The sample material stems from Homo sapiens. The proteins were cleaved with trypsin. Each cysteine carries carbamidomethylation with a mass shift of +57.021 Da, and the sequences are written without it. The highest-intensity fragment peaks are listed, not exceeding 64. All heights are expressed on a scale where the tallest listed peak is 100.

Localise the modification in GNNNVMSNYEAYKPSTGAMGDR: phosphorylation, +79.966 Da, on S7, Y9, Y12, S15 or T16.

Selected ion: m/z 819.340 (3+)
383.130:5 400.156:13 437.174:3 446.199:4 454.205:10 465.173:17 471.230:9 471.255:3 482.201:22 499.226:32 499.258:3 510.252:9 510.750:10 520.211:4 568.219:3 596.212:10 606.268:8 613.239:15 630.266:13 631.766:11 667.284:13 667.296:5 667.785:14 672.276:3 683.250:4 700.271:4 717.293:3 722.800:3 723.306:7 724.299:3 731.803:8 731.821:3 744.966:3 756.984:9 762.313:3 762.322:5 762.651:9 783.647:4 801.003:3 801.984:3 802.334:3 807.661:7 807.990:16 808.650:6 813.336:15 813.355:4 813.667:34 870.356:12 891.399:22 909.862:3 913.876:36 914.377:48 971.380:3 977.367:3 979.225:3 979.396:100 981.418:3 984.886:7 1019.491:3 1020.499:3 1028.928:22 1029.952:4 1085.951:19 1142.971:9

The position is Y12, as in GNNNVMSNYEAY[Phospho]KPSTGAMGDR. Y12 accounts for y11++ at 631.766, y12++ at 667.284 and y13++ at 731.803, which Y9 cannot do. The ion evidence from y9++ at 446.199, y10++ at 510.252 and y9 at 891.399 matches a modified Y12 and not a modification on S15. y9++ at 446.199, y10++ at 510.252 and y9 at 891.399 can be matched with the modification on Y12, but not with it on T16.

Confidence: 0.99
Ions assigned: [(383.130, "b4-NH3"), (400.156, "b4"), (446.199, "y9++"), (471.230, "a5"), (482.201, "b5-NH3"), (499.226, "b5"), (510.252, "y10++"), (510.750, "y10++ M+1"), (606.268, "y6"), (613.239, "b6-NH3"), (630.266, "b6"), (631.766, "y11++"), (667.284, "y12++"), (667.785, "y12++ M+1"), (700.271, "b7-NH3"), (717.293, "b7"), (722.800, "y13-H2O++"), (724.299, "y19+++"), (731.803, "y13++"), (762.313, "y20+++"), (762.651, "y20+++ M+1"), (813.336, "y14++"), (813.667, "p-NH3+++"), (870.356, "y15++"), (891.399, "y9"), (913.876, "y16++"), (914.377, "y16++ M+1"), (977.367, "b9-NH3"), (979.396, "y17++"), (1019.491, "y10"), (1020.499, "y10 M+1"), (1028.928, "y18++"), (1085.951, "y19++"), (1142.971, "y20++")]